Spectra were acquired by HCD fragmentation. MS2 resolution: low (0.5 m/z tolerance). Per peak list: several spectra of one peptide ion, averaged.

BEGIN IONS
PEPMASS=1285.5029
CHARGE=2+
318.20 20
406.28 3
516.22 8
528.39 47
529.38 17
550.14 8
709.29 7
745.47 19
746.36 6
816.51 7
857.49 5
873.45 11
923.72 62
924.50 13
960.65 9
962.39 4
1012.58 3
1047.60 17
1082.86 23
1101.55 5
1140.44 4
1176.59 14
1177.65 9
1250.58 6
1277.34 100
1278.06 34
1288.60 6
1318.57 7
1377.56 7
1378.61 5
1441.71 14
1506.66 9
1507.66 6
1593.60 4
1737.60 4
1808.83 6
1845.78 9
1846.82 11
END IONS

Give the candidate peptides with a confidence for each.
C[Carbamidomethyl]MDC[Carbamidomethyl]GTPFC[Carbamidomethyl]HQESSGAGC[Carbamidomethyl]PLGNK - almost certain, 99%

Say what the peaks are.
318.20 y3, 528.39 y5, 529.38 y5 13C, 550.14 b4-NH3, 745.47 y7, 746.36 y7 13C, 816.51 y8, 873.45 y9, 923.72 y17²⁺, 960.65 y10, 1047.60 y11, 1082.86 y20²⁺, 1101.55 a9, 1176.59 y12, 1177.65 y12 13C, 1377.56 b11-NH3, 1378.61 b11-NH3 13C, 1441.71 y14, 1506.66 b12-NH3, 1507.66 b12-NH3 13C, 1593.60 b13-NH3, 1737.60 b15-NH3, 1808.83 b16-NH3, 1845.78 y17, 1846.82 y17 13C

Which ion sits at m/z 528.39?
The peak at m/z 528.39 is assigned to y5, which represents the last 5 residues (PLGNK), charge 1+.

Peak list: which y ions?
y3, y5, y7, y8, y9, y10, y11, y12, y14, y17 and y20.